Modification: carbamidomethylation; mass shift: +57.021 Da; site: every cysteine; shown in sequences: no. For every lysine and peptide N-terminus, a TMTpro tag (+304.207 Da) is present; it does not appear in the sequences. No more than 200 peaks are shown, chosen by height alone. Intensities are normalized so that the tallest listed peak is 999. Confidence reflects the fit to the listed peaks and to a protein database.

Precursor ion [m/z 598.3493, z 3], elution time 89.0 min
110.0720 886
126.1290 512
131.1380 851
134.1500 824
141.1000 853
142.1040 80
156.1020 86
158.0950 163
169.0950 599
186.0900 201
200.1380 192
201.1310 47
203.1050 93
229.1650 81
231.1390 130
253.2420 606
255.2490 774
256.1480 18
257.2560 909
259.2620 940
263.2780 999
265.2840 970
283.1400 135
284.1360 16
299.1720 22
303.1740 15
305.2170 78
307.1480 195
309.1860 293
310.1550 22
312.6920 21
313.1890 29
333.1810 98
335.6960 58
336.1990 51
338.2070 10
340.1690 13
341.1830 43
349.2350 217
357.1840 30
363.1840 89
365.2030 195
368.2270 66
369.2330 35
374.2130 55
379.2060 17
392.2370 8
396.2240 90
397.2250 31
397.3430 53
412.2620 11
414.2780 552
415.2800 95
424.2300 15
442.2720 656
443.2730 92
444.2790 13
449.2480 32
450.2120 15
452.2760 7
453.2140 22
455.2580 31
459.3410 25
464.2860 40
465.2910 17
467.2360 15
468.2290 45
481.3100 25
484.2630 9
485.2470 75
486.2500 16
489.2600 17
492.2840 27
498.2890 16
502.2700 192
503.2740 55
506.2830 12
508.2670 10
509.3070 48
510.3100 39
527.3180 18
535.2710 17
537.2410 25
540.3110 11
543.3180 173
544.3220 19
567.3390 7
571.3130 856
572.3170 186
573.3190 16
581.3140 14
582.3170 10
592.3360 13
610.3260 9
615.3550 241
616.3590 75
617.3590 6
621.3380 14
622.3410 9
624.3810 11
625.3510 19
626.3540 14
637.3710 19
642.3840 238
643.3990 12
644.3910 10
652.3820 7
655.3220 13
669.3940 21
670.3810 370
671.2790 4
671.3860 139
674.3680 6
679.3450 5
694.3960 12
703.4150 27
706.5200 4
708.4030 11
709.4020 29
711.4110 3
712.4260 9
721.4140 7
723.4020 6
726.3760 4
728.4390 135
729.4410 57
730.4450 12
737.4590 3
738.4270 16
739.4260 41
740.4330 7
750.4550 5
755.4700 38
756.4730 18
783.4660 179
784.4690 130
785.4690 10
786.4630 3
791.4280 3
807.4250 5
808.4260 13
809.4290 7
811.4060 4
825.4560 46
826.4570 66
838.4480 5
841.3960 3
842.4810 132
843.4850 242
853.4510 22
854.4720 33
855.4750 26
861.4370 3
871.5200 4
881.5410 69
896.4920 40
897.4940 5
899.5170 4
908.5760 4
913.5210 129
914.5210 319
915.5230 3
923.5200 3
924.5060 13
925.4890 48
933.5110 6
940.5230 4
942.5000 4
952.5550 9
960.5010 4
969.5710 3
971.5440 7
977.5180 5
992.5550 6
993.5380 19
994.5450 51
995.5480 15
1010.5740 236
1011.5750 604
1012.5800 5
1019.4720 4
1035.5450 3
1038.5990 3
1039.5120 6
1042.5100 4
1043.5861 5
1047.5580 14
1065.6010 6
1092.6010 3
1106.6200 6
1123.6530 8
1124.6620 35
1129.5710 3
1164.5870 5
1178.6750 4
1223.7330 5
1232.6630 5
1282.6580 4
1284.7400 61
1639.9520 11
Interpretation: HEVLPANLIQAQR
Confidence: 99%
Precursor mass error: -1.1 ppm; Cleavages seen: 11 of 12; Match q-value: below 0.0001; Measured neutral mass: 1792.026 Da; Stretches of unproven order: Q12-R13
Peaks accounted for:
ion	m/z
imm(H)	110.0720
tag reporter	126.1290
tag reporter	131.1380
tag reporter	134.1500
int. PAN	283.1400
int. ANL	299.1720
y2	303.1740
b3++	335.6960
b3++ isotope	336.1990
y3-NH3	357.1840
y3	374.2130
b4++	392.2370
int. LPAN	396.2240
int. LPAN isotope	397.2250
a1	414.2780
a1 isotope	415.2800
b1	442.2720
b1 isotope	443.2730
b1 2nd isotope	444.2790
y4-H2O	484.2630
y4-NH3	485.2470
y4-NH3 isotope	486.2500
y4	502.2700
y4 isotope	503.2740
int. PANLI	509.3070
a2	543.3180
a2 isotope	544.3220
b2	571.3130
b2 isotope	572.3170
b2 2nd isotope	573.3190
y5	615.3550
y5 isotope	616.3590
y5 2nd isotope	617.3590
a3	642.3840
b3	670.3810
b3 isotope	671.3860
y6-NH3	711.4110
y6	728.4390
y6 isotope	729.4410
y6 2nd isotope	730.4450
a4	755.4700
a4 isotope	756.4730
b4	783.4660
b4 isotope	784.4690
b4 2nd isotope	785.4690
y7-NH3	825.4560
y7	842.4810
y8-NH3	896.4920
y8-NH3 isotope	897.4940
y8	913.5210
y9-NH3	993.5380
y9	1010.5740
b7	1065.6010
y10-NH3	1106.6200
y10	1123.6530
b8	1178.6750

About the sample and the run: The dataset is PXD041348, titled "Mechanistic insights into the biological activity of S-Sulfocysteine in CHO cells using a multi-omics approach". Derived from Cricetulus griseus. Recorded for this sample: run type: fraction series; strain: CHO-K1 GS; material: cells; extract: tryptic peptides, high pH reversed-phase fraction; fraction: fraction 3. The protease used was trypsin. Source instrument: timsTOF Pro.